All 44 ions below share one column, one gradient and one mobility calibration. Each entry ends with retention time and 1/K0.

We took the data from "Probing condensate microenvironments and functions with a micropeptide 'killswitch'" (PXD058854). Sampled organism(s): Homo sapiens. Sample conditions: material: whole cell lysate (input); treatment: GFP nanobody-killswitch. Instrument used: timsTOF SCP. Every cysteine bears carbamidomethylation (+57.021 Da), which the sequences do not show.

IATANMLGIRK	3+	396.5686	26.5	0.710
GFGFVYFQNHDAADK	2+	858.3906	38.8	1.122
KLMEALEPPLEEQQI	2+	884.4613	43.7	1.129
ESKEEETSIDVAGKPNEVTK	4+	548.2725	18.6	0.888
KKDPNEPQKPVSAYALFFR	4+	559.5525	38.0	0.891
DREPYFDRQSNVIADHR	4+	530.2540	22.1	0.793
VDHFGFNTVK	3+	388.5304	25.5	0.723
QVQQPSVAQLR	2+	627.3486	23.4	0.929
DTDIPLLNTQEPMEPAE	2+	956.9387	49.0	1.129
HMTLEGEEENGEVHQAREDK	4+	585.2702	14.9	0.838
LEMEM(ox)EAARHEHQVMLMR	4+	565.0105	30.5	0.877
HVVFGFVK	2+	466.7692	30.9	0.838
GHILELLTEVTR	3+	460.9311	46.4	0.764
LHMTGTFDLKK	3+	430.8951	25.0	0.748
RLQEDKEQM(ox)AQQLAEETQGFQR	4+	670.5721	33.6	0.901
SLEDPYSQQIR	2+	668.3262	25.7	0.953
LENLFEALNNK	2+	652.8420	45.4	0.950
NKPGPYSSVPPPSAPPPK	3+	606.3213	19.8	0.913
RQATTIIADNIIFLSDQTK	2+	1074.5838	47.9	1.249
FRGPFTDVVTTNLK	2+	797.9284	39.1	1.086
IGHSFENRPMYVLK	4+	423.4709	27.3	0.753
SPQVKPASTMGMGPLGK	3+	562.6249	28.0	0.853
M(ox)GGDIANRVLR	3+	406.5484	26.0	0.747
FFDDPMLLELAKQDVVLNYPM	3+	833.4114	62.8	1.012
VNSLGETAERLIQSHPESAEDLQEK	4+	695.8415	39.4	0.915
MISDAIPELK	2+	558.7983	37.1	0.861
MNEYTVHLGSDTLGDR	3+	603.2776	30.9	0.813
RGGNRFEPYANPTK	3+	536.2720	15.7	0.857
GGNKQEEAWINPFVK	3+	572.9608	39.3	0.845
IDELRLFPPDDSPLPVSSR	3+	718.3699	47.4	0.870
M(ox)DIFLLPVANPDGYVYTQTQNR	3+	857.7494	54.6	1.047
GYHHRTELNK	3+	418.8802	10.2	0.703
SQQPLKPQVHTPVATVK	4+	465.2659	22.0	0.810
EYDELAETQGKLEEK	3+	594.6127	25.6	0.887
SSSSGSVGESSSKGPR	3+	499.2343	10.7	0.781
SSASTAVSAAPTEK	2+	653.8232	14.1	0.939
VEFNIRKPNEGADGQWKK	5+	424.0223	23.4	0.758
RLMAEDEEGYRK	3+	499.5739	13.6	0.814
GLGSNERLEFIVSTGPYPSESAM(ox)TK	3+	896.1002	41.0	0.983
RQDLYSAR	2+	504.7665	12.3	0.853
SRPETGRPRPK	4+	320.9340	10.1	0.659
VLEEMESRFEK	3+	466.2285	27.5	0.757
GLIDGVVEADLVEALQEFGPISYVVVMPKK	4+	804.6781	64.5	1.028
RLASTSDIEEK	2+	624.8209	14.0	0.954